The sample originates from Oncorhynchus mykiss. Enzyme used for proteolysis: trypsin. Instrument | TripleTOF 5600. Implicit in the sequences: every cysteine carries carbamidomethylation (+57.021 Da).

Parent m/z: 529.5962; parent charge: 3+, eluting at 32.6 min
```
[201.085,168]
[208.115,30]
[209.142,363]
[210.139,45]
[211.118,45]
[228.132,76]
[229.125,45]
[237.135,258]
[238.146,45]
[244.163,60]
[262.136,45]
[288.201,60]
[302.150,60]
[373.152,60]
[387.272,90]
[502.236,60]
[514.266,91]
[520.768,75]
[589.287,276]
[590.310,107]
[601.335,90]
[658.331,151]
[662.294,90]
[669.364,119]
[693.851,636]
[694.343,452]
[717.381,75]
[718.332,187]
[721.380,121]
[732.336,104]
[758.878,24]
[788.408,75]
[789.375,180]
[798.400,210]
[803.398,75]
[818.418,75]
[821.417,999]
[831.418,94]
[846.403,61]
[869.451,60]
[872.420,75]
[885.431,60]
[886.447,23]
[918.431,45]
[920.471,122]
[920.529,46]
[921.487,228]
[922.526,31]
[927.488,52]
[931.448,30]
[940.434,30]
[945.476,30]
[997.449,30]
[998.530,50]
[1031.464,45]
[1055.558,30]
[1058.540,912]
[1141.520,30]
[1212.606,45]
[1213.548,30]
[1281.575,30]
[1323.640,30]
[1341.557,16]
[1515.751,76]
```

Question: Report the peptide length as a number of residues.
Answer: Residue count: 14.

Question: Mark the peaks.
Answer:
589.29 → y5
718.33 → y6
789.38 → y7
918.43 → y8
658.33 → y11^2+
693.85 → y12^2+
1515.75 → y13
201.09 → b2
669.36 → b6
798.40 → b7
869.45 → b8
514.27 → y4-H2O

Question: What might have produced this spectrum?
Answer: AEAQRIEAEGELDR (99%)